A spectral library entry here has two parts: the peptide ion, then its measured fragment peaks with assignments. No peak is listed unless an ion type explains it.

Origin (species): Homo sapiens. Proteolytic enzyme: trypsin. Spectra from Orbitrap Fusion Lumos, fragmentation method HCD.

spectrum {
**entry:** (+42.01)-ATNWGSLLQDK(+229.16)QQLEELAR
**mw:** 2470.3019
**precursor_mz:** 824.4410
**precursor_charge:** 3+
M/Z        Abund      label
159.091    18         imm. W
175.119    15         y1
197.092    8          b2-H2O
198.087    11         int TN-H2O
216.098    16         int TN
230.170    29         cleaved tag
311.135    19         b3-H2O
329.147    11         b3
359.240    10         y3
515.221    10         b4
617.324    7          y5
672.397    36         y9 2+
729.914    12         y10 2+
730.410    22         y6
793.940    19         y11 2+
794.440    24         y11 2+ isotope
818.766    9          precursor-NH3 3+
819.102    18         precursor-NH3 3+ isotope
850.479    24         y12 2+
850.982    38         y12 2+ isotope
858.462    7          y7
907.020    17         y13 2+
950.537    20         y14 2+
970.543    17         y15-NH3 2+
979.050    64         y15 2+
979.548    100        y15 2+ isotope
1072.092   11         y16 2+
}
Confidence: 0.99

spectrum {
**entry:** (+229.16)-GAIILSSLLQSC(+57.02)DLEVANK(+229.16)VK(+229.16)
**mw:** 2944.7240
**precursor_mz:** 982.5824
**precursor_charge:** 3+
M/Z        Abund      label
230.170    83         cleaved tag
358.229    44         b2
376.275    76         y1
471.313    100        b3
475.345    22         y2
584.397    84         b4
679.941    28         y8 2+
697.482    43         b5
784.515    30         b6
853.524    28         b7-H2O
871.542    31         b7
946.644    26         y4
966.616    22         b8-H2O
984.622    33         b8
1017.668   24         y5
1097.703   22         b9
1116.747   46         y6
}
Confidence: 0.99